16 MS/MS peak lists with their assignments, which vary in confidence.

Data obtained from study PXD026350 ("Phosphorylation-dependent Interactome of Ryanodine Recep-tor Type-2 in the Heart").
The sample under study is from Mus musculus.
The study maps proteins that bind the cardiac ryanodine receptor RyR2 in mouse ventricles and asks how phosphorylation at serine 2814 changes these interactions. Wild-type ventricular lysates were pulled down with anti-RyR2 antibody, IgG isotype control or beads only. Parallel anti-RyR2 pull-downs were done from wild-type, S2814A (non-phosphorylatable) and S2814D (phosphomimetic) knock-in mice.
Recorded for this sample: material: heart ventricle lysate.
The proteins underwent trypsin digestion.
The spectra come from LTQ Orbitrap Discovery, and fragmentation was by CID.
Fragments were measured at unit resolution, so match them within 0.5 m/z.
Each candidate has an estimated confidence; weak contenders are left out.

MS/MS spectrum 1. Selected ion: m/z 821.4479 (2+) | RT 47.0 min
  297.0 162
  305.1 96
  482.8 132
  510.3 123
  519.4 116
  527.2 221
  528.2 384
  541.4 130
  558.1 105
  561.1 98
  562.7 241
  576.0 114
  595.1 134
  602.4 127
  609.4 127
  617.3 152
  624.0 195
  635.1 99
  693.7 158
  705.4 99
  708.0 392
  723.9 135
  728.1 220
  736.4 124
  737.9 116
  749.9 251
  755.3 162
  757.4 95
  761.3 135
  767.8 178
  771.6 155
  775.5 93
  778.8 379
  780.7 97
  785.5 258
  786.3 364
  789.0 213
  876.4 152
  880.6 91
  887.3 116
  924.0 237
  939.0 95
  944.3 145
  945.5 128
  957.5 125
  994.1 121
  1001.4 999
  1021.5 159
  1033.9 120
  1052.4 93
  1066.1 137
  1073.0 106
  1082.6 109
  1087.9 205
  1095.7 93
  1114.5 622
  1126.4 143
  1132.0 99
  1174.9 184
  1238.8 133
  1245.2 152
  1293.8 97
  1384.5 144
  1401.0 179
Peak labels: none made
Suggested sequence: no peptide assigned

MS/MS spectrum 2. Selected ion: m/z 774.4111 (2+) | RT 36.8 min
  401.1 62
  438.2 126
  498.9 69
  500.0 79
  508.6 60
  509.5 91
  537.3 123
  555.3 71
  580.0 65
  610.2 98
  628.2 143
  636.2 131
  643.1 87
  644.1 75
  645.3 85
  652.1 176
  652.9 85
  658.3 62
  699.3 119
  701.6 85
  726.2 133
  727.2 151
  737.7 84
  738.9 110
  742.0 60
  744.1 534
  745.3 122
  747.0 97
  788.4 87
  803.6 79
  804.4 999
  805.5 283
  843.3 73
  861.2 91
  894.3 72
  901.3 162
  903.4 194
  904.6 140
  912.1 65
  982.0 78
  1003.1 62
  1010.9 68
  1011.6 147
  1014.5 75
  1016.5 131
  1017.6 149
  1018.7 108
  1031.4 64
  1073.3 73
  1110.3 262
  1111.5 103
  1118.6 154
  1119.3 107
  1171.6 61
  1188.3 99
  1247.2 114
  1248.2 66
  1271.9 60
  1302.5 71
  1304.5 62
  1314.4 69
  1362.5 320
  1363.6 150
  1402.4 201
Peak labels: 438.2 -> y4+, 500.0 -> b4-NH3+, 537.3 -> y5+, 628.2 -> b5-NH3+, 636.2 -> y6+, 645.3 -> b5+, 726.2 -> b6-H2O+, 727.2 -> b6-NH3+, 744.1 -> b6+, 745.3 -> b6+ iso1, 804.4 -> y8+, 805.5 -> y8+ iso1, 894.3 -> b8-H2O+, 903.4 -> y9+, 1011.6 -> b9+, 1014.5 -> y10-NH3+, 1031.4 -> y10+, 1118.6 -> y11+, 1314.4 -> b12+, 1362.5 -> y13+, 1363.6 -> y13+ iso1
Suggested sequence: [+57.0215]-KDESQVPAVVGFSK (tentative, 60%) / KDE[+57.0215]SQVPAVVGFSK (doubtful, 10%)

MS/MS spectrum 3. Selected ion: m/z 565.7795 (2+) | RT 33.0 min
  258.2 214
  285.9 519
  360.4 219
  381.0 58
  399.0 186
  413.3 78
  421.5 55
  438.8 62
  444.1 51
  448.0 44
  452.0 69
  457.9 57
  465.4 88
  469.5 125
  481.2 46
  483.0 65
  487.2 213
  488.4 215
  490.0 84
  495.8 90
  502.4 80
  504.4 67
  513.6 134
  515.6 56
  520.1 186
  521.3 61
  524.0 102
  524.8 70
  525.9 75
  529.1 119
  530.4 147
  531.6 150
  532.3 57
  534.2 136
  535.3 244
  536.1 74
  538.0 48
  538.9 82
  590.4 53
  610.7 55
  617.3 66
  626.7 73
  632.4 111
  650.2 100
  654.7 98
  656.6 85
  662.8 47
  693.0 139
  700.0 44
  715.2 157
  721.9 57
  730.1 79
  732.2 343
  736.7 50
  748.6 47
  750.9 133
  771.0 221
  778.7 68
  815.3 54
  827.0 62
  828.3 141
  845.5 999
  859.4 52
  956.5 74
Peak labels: 258.2 -> a2+, 285.9 -> b2+, 381.0 -> b3-H2O+, 399.0 -> b3+, 488.4 -> y4+, 617.3 -> y5+, 715.2 -> y6-NH3+, 732.2 -> y6+, 828.3 -> b7+, 845.5 -> y7+, 956.5 -> b8+
Suggested sequence: [+57.0215]-DIIDEQGQR (leaning, 70%)

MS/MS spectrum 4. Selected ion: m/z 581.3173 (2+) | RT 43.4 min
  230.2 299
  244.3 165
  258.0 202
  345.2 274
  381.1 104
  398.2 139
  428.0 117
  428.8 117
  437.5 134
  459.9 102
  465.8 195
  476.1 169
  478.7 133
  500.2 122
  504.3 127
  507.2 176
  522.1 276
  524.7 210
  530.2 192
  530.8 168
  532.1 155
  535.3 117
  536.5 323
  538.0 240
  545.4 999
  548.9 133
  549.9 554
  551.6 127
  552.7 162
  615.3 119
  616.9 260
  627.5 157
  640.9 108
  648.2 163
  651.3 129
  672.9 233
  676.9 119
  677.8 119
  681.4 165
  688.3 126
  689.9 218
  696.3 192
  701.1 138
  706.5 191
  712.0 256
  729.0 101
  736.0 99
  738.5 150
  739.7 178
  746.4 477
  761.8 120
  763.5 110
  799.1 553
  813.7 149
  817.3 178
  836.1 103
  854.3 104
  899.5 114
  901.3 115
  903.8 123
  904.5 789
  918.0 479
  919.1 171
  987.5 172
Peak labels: none made
Suggested sequence: none found

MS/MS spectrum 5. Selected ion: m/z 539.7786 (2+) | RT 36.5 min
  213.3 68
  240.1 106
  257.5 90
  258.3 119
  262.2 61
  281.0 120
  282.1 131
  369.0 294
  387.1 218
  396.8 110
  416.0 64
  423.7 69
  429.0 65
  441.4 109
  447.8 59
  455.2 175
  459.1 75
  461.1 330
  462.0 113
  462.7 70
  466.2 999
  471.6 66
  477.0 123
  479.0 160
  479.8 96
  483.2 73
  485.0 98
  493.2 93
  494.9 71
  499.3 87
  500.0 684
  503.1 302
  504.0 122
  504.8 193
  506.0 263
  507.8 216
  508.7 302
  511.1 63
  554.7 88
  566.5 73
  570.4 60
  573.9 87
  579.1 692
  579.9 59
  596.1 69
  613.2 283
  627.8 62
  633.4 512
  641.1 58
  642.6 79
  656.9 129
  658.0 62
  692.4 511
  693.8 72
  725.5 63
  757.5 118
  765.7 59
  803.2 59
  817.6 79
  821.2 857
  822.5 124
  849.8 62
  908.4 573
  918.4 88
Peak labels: 240.1 -> b2-H2O+, 258.3 -> b2+, 262.2 -> y2+, 369.0 -> b3-H2O+, 387.1 -> b3+, 466.2 -> y4+, 500.0 -> b4+, 579.1 -> y5+, 613.2 -> b5+, 692.4 -> y6+, 803.2 -> y7-H2O+, 821.2 -> y7+, 908.4 -> y8+
Suggested sequence: [+57.0215]-ISELLGM[+15.9949]DK (fairly confident, 85%)

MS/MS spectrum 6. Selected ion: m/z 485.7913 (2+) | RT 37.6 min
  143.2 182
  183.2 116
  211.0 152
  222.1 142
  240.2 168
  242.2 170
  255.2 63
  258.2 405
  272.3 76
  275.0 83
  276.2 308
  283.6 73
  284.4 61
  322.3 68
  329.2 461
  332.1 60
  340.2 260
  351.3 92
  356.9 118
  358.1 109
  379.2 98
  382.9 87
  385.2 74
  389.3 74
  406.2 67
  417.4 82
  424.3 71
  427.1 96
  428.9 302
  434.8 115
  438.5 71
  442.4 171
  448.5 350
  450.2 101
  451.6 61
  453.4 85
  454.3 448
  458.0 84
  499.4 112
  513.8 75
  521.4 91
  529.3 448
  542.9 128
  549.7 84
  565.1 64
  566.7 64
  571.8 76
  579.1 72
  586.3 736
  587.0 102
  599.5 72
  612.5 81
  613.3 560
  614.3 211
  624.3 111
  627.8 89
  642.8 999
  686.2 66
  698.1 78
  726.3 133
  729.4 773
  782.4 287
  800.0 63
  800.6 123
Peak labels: 143.2 -> a1+, 329.2 -> b3+, 385.2 -> y3+, 424.3 -> b4-H2O+, 442.4 -> b4+, 499.4 -> b5+, 529.3 -> y5+, 586.3 -> b6+, 800.6 -> y8+
Suggested sequence: [+57.0215]-LGTLGSPLR (leaning, 70%)

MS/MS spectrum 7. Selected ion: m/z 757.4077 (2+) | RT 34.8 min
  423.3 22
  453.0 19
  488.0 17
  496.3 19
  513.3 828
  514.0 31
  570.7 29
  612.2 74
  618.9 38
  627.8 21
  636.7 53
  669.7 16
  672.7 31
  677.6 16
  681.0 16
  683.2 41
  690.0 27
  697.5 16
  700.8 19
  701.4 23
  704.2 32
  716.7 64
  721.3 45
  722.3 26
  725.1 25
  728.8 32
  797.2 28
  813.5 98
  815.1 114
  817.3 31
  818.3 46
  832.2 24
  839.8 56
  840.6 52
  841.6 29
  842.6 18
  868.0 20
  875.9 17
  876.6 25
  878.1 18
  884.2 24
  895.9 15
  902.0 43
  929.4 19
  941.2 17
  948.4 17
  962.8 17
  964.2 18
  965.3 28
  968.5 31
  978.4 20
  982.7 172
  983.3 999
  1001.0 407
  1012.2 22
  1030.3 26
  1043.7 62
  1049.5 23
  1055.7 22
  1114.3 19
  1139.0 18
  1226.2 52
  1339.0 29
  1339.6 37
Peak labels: 513.3 -> y4+, 612.2 -> y5+, 636.7 -> y13++, 683.2 -> b7-H2O+, 701.4 -> b7+, 797.2 -> b9-H2O+, 813.5 -> y8+, 815.1 -> b9+, 983.3 -> b11-H2O+, 1339.6 -> b14+
Suggested sequence: [+57.0215]-AIASATEGGSVPQIR (leaning, 70%)

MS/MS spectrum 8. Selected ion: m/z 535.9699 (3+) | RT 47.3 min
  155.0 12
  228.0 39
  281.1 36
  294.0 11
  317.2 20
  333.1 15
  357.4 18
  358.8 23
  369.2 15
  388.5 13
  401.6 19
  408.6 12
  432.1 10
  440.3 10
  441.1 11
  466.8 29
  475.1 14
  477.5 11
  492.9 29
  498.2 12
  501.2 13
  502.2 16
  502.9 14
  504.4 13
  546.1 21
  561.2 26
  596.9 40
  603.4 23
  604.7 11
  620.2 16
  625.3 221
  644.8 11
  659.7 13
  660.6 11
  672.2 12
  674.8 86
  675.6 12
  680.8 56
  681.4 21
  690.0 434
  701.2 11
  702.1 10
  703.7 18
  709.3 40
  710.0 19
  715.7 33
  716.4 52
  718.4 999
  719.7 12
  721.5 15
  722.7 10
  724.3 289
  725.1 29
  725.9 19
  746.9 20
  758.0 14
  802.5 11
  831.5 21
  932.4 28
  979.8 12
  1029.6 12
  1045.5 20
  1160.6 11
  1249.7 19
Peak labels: 228.0 -> b2+, 281.1 -> b5++, 358.8 -> y6++, 466.8 -> y8++, 546.1 -> b10++, 561.2 -> b5+, 596.9 -> y10++, 603.4 -> y5+, 625.3 -> y11++, 680.8 -> y12-H2O++, 690.0 -> y12++, 709.3 -> y13-H2O++, 716.4 -> y6+, 718.4 -> y13++, 831.5 -> y7+, 932.4 -> y8+, 1045.5 -> y9+
Suggested sequence: [+57.0215]-IGEGFLTDLSQLKK (leaning, 70%)

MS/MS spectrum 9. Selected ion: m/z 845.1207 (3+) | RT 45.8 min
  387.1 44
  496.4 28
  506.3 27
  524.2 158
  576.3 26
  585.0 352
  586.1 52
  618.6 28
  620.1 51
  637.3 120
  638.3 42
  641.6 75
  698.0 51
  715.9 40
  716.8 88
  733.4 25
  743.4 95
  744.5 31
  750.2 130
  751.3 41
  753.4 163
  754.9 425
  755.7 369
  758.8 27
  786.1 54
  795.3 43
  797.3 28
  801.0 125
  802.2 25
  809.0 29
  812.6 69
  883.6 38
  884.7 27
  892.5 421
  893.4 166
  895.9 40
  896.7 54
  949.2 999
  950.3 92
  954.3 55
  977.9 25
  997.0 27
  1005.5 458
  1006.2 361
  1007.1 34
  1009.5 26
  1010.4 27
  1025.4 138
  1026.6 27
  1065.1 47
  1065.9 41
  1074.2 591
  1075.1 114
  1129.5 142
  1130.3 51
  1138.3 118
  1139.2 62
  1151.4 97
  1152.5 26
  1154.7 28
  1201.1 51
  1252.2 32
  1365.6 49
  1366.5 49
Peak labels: 524.2 -> b4+, 585.0 -> y10++, 637.3 -> b5+, 638.3 -> b5+ iso1, 698.0 -> y12++, 733.4 -> b6-NH3+, 743.4 -> y6+, 744.5 -> y6+ iso1, 750.2 -> b6+, 754.9 -> y13++, 812.6 -> y14++, 892.5 -> y15++, 895.9 -> b15++, 949.2 -> y16++, 1005.5 -> y17++, 1025.4 -> b8+, 1026.6 -> b8+ iso1, 1074.2 -> y18++, 1138.3 -> y19++, 1365.6 -> b11+, 1366.5 -> b11+ iso1
Suggested sequence: [+57.0215]-SNQHLIC[+57.0215]DNLLPGRDLLLQTR (leaning, 75%)

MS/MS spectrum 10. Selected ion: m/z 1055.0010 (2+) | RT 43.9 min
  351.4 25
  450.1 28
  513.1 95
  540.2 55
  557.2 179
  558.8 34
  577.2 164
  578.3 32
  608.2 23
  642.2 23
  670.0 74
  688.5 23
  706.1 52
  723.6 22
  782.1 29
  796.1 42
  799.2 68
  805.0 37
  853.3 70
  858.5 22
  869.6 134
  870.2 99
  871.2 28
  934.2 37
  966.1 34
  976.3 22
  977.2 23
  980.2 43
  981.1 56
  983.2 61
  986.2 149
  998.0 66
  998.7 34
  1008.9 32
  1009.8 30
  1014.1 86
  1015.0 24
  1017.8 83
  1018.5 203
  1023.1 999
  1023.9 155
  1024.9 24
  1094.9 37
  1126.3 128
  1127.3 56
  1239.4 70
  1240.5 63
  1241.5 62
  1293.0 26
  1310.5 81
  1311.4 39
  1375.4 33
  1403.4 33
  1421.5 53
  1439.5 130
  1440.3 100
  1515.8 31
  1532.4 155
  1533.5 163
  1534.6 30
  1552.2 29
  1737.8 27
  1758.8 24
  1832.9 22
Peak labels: 540.2 -> b5-NH3+, 557.2 -> b5+, 577.2 -> y5+, 578.3 -> y5+ iso1, 642.2 -> a6+, 670.0 -> b6+, 706.1 -> y6+, 782.1 -> b7-NH3+, 799.2 -> b7+, 853.3 -> b8-NH3+, 869.6 -> y15++, 870.2 -> b8+, 871.2 -> b8+ iso1, 980.2 -> y8-H2O+, 981.1 -> y8-NH3+, 983.2 -> b9+, 1126.3 -> y9+, 1127.3 -> y9+ iso1, 1239.4 -> y10+, 1310.5 -> y11+, 1311.4 -> y11+ iso1, 1403.4 -> b12+, 1421.5 -> y12-H2O+, 1439.5 -> y12+, 1532.4 -> b13+, 1533.5 -> b13+ iso1, 1737.8 -> y15+, 1758.8 -> b15+
Suggested sequence: [+57.0215]-NAENAIEALKEYEPEM[+15.9949]GK (tentative, 50%) / NAE[+57.0215]NAIEALKEYEPEM[+15.9949]GK (doubtful, 10%)

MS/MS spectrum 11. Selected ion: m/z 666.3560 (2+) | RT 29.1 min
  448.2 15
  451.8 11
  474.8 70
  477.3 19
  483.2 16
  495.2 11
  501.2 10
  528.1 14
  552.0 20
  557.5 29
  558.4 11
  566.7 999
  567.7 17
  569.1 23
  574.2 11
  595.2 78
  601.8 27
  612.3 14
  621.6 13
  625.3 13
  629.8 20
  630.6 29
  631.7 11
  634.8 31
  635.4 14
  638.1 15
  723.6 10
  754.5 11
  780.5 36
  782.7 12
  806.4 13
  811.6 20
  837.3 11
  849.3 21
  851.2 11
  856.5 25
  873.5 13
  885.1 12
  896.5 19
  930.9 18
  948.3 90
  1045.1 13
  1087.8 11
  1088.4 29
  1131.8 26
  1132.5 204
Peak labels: 474.8 -> y10++, 566.7 -> y12++, 595.2 -> y6-NH3+, 849.3 -> b9+, 948.3 -> y10+, 1088.4 -> b12+, 1132.5 -> y12+
Suggested sequence: [+57.0215]-AAPSPAPAEPAAPK (tentative, 60%)

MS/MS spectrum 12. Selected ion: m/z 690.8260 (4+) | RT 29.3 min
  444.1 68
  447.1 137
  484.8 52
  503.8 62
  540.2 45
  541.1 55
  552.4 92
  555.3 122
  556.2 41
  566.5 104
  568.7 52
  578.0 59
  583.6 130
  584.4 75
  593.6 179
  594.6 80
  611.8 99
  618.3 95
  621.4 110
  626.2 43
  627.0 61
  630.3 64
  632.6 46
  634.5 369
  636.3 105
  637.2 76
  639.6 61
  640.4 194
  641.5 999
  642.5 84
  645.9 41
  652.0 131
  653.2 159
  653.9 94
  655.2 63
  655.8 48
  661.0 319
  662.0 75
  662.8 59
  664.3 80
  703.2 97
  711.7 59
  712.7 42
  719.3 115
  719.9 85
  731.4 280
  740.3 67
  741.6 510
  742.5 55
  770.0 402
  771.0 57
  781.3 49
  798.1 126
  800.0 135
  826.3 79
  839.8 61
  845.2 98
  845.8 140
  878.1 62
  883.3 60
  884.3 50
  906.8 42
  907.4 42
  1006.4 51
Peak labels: 640.4 -> b10++, 641.5 -> y11++, 731.4 -> b12-H2O++, 741.6 -> y13++, 798.1 -> y14++, 800.0 -> y20+++, 1006.4 -> b8+
Suggested sequence: LLHGH[+57.0215]M[+15.9949]DEC[+57.0215]LTVPSGEHGEEQRR (doubtful, 20%) / LLH[+57.0215]GHM[+15.9949]DEC[+57.0215]LTVPSGEHGEEQRR (doubtful, 20%) / [+57.0215]-LLHGHM[+15.9949]DEC[+57.0215]LTVPSGEHGEEQRR (doubtful, 15%) / LLHGHM[+15.9949]DEC[+57.0215]LTVPSGEH[+57.0215]GEEQRR (doubtful, 10%)

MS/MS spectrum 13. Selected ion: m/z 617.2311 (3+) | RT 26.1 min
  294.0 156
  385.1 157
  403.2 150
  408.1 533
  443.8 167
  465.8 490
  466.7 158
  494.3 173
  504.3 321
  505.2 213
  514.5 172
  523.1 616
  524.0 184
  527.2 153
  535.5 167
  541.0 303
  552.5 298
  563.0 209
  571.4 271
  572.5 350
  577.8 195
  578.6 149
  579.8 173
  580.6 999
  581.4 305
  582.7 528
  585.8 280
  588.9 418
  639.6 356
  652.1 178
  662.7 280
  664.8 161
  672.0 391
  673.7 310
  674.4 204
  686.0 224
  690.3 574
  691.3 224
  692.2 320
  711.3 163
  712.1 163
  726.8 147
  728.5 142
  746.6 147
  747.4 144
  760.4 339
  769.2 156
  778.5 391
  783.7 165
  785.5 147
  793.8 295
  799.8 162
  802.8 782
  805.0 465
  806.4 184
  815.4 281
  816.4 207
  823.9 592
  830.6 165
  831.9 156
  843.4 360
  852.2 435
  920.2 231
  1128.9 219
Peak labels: 403.2 -> y7++, 408.1 -> b6++, 465.8 -> b7++, 504.3 -> y4+, 523.1 -> b8++, 580.6 -> b9++, 582.7 -> y10++, 664.8 -> b11-H2O++, 673.7 -> b11++, 686.0 -> b5+, 690.3 -> y6+, 691.3 -> y6+ iso1, 793.8 -> b13-H2O++, 802.8 -> b13++, 815.4 -> b6+, 843.4 -> b14-H2O++, 852.2 -> b14++, 920.2 -> y8+
Suggested sequence: [+57.0215]-SC[+57.0215]HDEEDDDGEEEVK (doubtful, 30%) / SC[+57.0215]H[+57.0215]DEEDDDGEEEVK (doubtful, 25%) / SC[+57.0215]HDE[+57.0215]EDDDGEEEVK (doubtful, 10%) / SC[+57.0215]HD[+57.0215]EEDDDGEEEVK (doubtful, 5%)

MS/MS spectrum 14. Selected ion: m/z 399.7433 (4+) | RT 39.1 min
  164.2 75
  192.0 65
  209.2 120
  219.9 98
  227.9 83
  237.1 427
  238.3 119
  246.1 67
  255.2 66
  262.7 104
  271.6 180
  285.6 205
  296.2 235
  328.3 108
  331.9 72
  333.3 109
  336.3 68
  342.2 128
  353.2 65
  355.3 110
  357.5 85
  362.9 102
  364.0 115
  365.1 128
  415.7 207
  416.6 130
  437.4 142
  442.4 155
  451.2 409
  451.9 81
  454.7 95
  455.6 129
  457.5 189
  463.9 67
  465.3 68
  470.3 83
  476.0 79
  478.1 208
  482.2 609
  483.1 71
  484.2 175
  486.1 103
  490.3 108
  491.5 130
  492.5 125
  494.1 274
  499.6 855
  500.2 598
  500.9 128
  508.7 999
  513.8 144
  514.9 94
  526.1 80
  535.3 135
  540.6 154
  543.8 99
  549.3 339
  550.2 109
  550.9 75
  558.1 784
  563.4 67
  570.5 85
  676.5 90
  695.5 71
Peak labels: 192.0 -> y3++, 246.1 -> y2+, 342.2 -> b2+, 415.7 -> b6++, 451.2 -> b7++ or b11+++, 457.5 -> y8++, 465.3 -> y4-NH3+, 482.2 -> y4+, 483.1 -> y4+ iso1, 508.7 -> b8++, 513.8 -> y9++, 558.1 -> b9++, 563.4 -> y5-H2O+, 695.5 -> y6+
Suggested sequence: [+57.0215]-RKLDLFANVVHVK (tentative, 60%) / RK[+57.0215]LDLFANVVHVK (doubtful, 5%)

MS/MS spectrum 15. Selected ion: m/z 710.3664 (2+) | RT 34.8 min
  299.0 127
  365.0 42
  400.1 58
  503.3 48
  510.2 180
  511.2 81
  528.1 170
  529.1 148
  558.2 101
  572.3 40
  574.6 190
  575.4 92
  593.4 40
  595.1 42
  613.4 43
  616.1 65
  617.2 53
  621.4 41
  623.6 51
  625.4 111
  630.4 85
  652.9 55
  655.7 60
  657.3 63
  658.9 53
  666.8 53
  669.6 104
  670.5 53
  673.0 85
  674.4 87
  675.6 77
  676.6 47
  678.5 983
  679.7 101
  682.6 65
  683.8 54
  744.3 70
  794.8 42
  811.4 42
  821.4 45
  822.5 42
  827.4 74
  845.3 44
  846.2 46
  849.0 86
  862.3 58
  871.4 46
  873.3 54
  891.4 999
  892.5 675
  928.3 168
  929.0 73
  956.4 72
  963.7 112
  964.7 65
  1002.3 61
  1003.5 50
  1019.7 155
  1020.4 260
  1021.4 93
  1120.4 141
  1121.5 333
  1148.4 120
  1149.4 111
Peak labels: 400.1 -> b3+, 558.2 -> y4+, 625.4 -> y10++, 657.3 -> y5+, 744.3 -> y6+, 845.3 -> b7-NH3+, 862.3 -> b7+, 873.3 -> y7-H2O+, 891.4 -> y7+, 892.5 -> y7+ iso1, 1002.3 -> y8-H2O+, 1020.4 -> y8+, 1021.4 -> y8+ iso1, 1148.4 -> y9+
Suggested sequence: [+57.0215]-LTKEFSVYM[+15.9949]TK (fairly confident, 90%)

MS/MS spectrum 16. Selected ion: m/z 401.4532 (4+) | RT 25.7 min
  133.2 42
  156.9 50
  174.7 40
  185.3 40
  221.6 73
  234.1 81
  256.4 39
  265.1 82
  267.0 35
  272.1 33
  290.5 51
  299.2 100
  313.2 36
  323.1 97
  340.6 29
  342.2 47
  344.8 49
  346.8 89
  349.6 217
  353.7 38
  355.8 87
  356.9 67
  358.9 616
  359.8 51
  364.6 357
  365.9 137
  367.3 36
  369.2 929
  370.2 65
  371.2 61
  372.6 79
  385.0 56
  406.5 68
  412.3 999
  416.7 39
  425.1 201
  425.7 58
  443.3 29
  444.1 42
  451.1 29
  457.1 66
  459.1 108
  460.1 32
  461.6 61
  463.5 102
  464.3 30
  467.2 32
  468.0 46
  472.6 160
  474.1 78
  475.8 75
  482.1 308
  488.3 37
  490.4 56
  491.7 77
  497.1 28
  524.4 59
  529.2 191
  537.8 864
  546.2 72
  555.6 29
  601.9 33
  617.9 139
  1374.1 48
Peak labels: none made
Suggested sequence: none found